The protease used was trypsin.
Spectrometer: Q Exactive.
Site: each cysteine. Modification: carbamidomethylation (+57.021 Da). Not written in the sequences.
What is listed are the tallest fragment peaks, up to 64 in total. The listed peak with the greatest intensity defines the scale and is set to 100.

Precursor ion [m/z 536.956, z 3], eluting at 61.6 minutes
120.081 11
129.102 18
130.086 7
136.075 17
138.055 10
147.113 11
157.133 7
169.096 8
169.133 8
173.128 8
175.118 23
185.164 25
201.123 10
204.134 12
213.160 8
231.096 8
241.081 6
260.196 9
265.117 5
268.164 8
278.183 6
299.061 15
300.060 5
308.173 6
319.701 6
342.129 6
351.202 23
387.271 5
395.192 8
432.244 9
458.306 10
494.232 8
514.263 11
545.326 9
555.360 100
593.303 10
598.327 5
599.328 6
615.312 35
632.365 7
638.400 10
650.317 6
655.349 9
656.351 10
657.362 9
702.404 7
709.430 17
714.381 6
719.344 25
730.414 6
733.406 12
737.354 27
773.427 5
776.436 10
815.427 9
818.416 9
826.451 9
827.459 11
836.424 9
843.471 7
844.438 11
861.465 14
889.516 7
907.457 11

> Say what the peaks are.
175.118 = y_1 +R | 387.271 = y_3 +VL | 458.306 = y_4 +A | 555.360 = y_5 +P | 278.183 = y_5++ | 702.404 = y_6 +M(ox) | 773.427 = y_7 +A | 308.173 = b_3 +IGH | 494.232 = b_5 +AD | 593.303 = b_6 +V | 650.317 = b_7 +G | 737.354 = b_8 +S | 836.424 = b_9 +V | 907.457 = b_10 +A | 638.400 = y_6-CH4SO | 709.430 = y_7-CH4SO | 719.344 = b_8-H2O | 818.416 = b_9-H2O | 268.164 = internal PAV

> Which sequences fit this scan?
IGHADVGSVAM(ox)PAVLR
Match confidence: 99%

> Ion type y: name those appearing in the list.
y1, y3, y4, y5, y6 and y7.

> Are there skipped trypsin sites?
There are none.